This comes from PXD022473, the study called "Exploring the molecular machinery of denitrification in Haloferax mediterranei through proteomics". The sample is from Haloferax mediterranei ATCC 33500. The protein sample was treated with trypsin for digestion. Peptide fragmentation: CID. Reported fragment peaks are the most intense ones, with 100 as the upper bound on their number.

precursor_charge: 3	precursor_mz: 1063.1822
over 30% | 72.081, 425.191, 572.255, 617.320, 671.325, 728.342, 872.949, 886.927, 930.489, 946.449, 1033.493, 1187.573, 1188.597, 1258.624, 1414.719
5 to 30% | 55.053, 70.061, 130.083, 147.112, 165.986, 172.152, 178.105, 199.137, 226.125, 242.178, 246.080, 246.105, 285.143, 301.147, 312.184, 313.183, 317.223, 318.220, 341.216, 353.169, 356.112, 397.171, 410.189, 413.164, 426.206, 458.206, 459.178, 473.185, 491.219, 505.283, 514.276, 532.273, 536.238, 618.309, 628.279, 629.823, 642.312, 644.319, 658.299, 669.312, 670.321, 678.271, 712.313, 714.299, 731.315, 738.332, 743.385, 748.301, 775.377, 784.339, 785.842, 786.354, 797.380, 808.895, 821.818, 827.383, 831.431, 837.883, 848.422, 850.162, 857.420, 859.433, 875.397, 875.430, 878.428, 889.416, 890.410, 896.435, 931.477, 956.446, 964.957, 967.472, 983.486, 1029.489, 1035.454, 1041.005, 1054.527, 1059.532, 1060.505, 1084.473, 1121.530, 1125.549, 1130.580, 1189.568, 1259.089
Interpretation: VVDEEVGFASPQSDQLAGVAGAEAIEGENAVK selected as M+1 [fairly high]
Mods: none | Formula: C136H216N36O52 | Calculated mass: 3185.5364 Da | Backbone bonds with an ion: 16 of 31 | Protein's organism: Haloferax mediterranei | Precursor neutral mass: 3186.525 Da (M+1 peak) | Order not fixed by the main ion series: V1-E5, P11-L16, G18-V19, A24-E26, G27-N29, A30-V31
Peaks accounted for:
147.11	y(1)
317.22	y(3)
617.32	y(6)
930.49	y(9)
1059.53	y(10)
1130.58	y(11)
1187.57	y(12)
1258.62	y(13)
629.82	y(13)++
1414.72	y(15)
743.39	y(16)++
572.26	b(5)
671.33	b(6)
728.34	b(7)
875.43	b(8)
946.45	b(9)
1033.49	b(10)
857.42	b(8)-H2O
341.22	internal-LAGV
473.19	internal-VDEE
72.08	V immonium